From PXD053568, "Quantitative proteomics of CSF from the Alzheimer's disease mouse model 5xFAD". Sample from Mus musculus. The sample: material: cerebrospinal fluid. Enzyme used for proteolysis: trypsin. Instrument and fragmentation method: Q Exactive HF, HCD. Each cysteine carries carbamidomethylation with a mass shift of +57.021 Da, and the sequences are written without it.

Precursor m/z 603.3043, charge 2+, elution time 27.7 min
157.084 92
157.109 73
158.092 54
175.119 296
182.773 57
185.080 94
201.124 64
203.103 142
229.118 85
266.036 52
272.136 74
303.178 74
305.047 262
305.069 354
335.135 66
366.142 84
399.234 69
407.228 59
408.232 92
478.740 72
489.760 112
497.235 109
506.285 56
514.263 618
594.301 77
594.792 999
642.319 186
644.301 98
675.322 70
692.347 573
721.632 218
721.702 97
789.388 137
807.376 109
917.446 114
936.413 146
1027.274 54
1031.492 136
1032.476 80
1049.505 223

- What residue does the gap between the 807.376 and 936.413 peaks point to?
  The gap equals 129.037 and corresponds to glutamate (E), which has a residue mass of 129.043.

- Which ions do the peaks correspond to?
  157.109	y(1)-18
158.092	y(1)-17
175.119	y(1)
272.136	y(2)-17
399.234	b(3)
497.235	b(4)-17
514.263	b(4)
594.301	parent-18(2+)
594.792	parent-17(2+)
642.319	b(5)
675.322	y(5)-17
692.347	y(5)
789.388	b(6)
807.376	y(6)
917.446	b(7)
936.413	y(7)
1031.492	b(8)
1032.476	y(8)-17
1049.505	y(8)

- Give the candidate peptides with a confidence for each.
  RLEDQFQNR, almost certain, 99%

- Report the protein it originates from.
  Receptor-type tyrosine-protein phosphatase N2 (Ptprn2, P80560), residues 455 to 463.